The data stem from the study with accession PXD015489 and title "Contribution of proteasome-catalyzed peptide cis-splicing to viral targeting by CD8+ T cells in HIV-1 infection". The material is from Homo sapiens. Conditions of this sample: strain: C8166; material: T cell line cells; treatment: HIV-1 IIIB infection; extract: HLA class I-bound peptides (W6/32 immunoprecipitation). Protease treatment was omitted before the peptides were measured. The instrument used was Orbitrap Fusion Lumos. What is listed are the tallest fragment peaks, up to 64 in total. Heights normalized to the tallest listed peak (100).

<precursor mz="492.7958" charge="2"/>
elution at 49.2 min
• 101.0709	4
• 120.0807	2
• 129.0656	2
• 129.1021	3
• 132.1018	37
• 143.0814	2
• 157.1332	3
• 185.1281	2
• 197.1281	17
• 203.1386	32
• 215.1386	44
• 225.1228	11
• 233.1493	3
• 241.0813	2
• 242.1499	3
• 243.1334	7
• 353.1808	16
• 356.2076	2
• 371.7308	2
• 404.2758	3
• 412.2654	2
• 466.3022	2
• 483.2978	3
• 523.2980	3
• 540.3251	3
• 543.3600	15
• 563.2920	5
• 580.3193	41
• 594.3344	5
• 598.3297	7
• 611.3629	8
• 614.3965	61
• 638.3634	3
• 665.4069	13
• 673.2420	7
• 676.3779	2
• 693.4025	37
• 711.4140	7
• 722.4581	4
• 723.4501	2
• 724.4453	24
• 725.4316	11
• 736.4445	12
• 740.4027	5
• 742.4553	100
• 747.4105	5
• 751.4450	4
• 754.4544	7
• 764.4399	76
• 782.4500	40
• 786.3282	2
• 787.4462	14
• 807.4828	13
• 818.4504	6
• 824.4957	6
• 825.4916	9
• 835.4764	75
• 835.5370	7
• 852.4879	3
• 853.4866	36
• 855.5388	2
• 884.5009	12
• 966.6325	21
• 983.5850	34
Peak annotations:
132.1018,y(1) +L
203.1386,y(2) +A
543.3600,y(5) +RIA
614.3965,y(6) +A
742.4553,y(7) +Q
371.7308,y(7)++
855.5388,y(8) +L
243.1334,b(2) +EL
598.3297,b(5) +QAR
711.4140,b(6) +I
356.2076,b(6)++
782.4500,b(7) +A
853.4866,b(8) +A
185.1281,y(2)-H2O
725.4316,y(7)-NH3
225.1228,b(2)-H2O
353.1808,b(3)-H2O
580.3193,b(5)-H2O
693.4025,b(6)-H2O
764.4399,b(7)-H2O
835.4764,b(8)-H2O
215.1386,a(2)
754.4544,a(7)
825.4916,a(8)
143.0814,int AA
242.1499,int LQ
412.2654,int ARIA
101.0709,immonium Q
Suggested sequence: ELQARIAAL
Match confidence: 0.65
Other possibilities: ELAQRIAAL (0.10)
The peaks leave doubt about the order of one residue pair.
Precursor neutral mass: 983.577 Da